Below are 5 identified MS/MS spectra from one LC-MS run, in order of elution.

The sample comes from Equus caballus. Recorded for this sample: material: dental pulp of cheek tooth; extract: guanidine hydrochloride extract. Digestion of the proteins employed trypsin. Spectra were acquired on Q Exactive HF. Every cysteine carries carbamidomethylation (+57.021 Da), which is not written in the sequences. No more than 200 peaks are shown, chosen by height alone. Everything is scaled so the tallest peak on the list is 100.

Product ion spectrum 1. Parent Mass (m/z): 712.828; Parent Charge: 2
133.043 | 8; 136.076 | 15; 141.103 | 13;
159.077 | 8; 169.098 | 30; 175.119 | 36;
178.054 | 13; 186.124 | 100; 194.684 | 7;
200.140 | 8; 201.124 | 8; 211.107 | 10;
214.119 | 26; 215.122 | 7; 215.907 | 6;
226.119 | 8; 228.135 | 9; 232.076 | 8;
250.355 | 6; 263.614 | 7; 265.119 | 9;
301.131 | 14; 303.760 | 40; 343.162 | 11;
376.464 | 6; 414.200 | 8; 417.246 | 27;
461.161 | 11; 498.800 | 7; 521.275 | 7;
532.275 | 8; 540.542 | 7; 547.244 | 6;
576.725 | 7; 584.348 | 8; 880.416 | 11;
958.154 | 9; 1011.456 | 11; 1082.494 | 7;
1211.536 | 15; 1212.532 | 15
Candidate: NVEAMNYADIER - 99%
Share of listed intensity explained: 51% | Source protein: Dihydrolipoyllysine-residue succinyltransferase component of 2-oxoglutarate dehydrogenase complex, mitochondrial (DLST, A0A3Q2H146) | Position in protein: 423-434
Identified fragments: 136.076 [imm Y], 175.119 [y1], 186.124 [a2], 214.119 [b2], 215.122 [b2 iso1], 343.162 [b3], 414.200 [b4], 417.246 [y3], 532.275 [y4], 880.416 [y7], 1011.456 [y8], 1082.494 [y9], 1211.536 [y10], 1212.532 [y10 iso1]

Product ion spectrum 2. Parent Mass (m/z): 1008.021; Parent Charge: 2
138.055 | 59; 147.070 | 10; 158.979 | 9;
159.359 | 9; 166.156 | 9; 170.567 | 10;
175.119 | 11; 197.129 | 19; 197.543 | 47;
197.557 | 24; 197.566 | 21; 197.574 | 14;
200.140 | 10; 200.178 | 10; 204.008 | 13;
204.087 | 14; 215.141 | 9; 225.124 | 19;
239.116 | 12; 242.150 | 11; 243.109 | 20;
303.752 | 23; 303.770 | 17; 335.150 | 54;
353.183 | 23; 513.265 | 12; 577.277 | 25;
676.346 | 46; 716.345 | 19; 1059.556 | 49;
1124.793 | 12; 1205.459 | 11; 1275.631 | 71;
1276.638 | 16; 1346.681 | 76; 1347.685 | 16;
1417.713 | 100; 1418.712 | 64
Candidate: ELQNIAASEGQVVVLECR - 90%
Share of listed intensity explained: 61% | Source protein: Palladin (PALLD, A0A3Q2HKA8) | Position in protein: 507-524
Identified fragments: 175.119 [y1], 215.141 [a2], 225.124 [b2-H2O], 242.150 [internal LQ], 243.109 [internal QN], 335.150 [y2], 353.183 [b3-H2O], 577.277 [y4], 676.346 [y5], 1059.556 [y9], 1275.631 [y11], 1276.638 [y11 iso1], 1346.681 [y12], 1347.685 [y12 iso1], 1417.713 [y13], 1418.712 [y13 iso1]

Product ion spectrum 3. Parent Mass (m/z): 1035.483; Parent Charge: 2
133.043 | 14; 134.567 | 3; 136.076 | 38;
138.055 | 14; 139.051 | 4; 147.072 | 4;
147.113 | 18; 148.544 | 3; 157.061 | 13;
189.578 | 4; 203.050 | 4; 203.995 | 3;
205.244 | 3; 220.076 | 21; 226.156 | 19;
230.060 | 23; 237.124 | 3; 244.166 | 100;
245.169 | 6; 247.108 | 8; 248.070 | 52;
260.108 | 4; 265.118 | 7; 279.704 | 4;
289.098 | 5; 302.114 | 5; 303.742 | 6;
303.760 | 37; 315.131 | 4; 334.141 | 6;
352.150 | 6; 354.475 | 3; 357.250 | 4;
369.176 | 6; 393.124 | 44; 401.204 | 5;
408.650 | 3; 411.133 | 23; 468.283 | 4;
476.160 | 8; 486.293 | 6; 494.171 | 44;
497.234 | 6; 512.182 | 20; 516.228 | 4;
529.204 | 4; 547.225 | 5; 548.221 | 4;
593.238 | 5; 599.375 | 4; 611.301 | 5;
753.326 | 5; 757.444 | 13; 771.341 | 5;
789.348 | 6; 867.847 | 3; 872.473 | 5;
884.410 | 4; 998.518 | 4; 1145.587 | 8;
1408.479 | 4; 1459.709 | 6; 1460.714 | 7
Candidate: CSYTVDAQCIDGTIEIPK - 99%
Share of listed intensity explained: 74% | Source protein: Beta-2-glycoprotein 1 (APOH, F6Z041) | Position in protein: 307-324
Identified fragments: 133.043 [a1], 136.076 [imm Y], 147.113 [y1], 220.076 [a2], 226.156 [y2-H2O], 230.060 [b2-H2O], 237.124 [internal YT-CO], 244.166 [y2], 245.169 [y2 iso1], 247.108 [internal YT-H2O], 248.070 [b2], 265.118 [internal YT], 289.098 [internal QC], 315.131 [internal DAQ], 334.141 [internal SYT-H2O], 352.150 [internal SYT], 357.250 [y3], 393.124 [b3-H2O], 401.204 [internal GTIE], 411.133 [b3], 468.283 [y4-H2O], 486.293 [y4], 494.171 [b4-H2O], 512.182 [b4], 593.238 [b5-H2O], 599.375 [y5], 757.444 [y7], 872.473 [y8], 1145.587 [y10], 1459.709 [y13], 1460.714 [y13 iso1]

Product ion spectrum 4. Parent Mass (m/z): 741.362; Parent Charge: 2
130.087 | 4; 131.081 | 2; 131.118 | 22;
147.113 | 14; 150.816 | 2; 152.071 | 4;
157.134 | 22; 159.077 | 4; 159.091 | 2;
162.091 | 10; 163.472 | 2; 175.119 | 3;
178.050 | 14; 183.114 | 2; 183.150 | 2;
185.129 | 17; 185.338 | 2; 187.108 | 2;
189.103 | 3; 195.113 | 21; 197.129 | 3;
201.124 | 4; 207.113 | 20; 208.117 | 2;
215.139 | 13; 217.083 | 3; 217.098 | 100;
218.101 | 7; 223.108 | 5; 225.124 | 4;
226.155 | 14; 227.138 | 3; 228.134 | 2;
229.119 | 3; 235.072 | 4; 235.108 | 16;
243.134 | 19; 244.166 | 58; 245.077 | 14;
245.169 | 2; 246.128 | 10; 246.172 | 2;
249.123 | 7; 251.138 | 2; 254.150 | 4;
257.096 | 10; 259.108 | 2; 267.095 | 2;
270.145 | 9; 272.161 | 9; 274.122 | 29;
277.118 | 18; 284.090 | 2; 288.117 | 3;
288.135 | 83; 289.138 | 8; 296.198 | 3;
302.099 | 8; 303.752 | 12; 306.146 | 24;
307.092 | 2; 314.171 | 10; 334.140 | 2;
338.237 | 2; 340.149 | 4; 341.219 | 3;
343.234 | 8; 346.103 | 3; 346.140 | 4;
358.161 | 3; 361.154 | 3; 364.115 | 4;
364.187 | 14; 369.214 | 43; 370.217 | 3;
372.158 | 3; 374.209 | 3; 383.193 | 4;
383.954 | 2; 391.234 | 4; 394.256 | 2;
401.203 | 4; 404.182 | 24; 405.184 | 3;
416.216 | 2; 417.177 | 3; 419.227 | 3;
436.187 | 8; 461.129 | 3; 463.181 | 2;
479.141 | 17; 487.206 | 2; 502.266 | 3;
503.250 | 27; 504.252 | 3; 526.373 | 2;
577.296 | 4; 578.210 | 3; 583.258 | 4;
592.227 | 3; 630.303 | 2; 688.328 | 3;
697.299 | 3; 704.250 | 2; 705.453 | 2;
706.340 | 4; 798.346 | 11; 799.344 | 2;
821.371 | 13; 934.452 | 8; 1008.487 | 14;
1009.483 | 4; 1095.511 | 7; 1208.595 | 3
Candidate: LCLSPLTNFCEK - 90%
Share of listed intensity explained: 11% | Source protein: Enoyl reductase (ER) domain-containing protein (LOC111772842, A0A3Q2HYX3) | Position in protein: 104-115
Identified fragments: 130.087 [y1-NH3], 147.113 [y1], 246.128 [a2], 274.122 [b2], 436.187 [y3], 583.258 [y4], 697.299 [y5], 798.346 [y6], 799.344 [y6 iso1], 1008.487 [y8], 1009.483 [y8 iso1], 1095.511 [y9], 1208.595 [y10]

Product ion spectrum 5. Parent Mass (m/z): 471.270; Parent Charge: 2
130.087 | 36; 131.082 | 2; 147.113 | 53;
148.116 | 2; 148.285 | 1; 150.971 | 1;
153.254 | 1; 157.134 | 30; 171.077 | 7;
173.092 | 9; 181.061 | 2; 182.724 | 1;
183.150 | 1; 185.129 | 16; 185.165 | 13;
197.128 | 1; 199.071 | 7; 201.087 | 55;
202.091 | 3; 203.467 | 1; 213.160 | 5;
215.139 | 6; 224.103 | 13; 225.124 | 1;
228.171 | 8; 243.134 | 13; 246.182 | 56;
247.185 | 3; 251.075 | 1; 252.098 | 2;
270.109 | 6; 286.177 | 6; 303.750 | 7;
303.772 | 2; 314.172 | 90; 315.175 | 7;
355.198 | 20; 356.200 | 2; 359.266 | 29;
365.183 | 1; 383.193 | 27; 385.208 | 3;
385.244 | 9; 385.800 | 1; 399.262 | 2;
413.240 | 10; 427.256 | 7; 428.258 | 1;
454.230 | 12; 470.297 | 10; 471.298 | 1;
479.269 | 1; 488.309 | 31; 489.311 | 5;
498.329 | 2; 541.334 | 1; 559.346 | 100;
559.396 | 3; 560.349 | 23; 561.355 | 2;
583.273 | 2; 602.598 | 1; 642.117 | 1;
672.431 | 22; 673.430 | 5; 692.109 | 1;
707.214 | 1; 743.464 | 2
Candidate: [-17.0265]-QSALAELVK - 99%
Share of listed intensity explained: 93% | Source protein: Albumin (ALB, P35747) | Position in protein: 549-557
Identified fragments: 130.087 [y1-NH3], 147.113 [y1], 148.116 [y1 iso1], 157.134 [internal AL-CO], 171.077 [a2], 173.092 [internal AE-CO], 181.061 [b2-H2O], 185.129 [internal AL], 185.165 [internal LV-CO], 199.071 [b2], 201.087 [internal AE], 202.091 [internal AE iso1], 213.160 [internal LV], 215.139 [internal EL-CO], 225.124 [internal EL-H2O], 228.171 [y2-H2O], 243.134 [internal EL], 246.182 [y2], 247.185 [y2 iso1], 252.098 [b3-H2O], 270.109 [b3], 314.172 [internal LAE], 315.175 [internal LAE iso1], 355.198 [a4], 356.200 [a4 iso1], 359.266 [y3], 365.183 [b4-H2O], 383.193 [b4], 385.208 [internal ALAE], 413.240 [internal AELV], 427.256 [internal LAEL], 428.258 [internal LAEL iso1], 454.230 [b5], 470.297 [y4-H2O], 471.298 [y4-H2O iso1], 488.309 [y4], 489.311 [y4 iso1], 541.334 [y5-H2O], 559.346 [y5], 560.349 [y5 iso1], 561.355 [y5 iso2], 583.273 [b6], 672.431 [y6], 673.430 [y6 iso1], 743.464 [y7]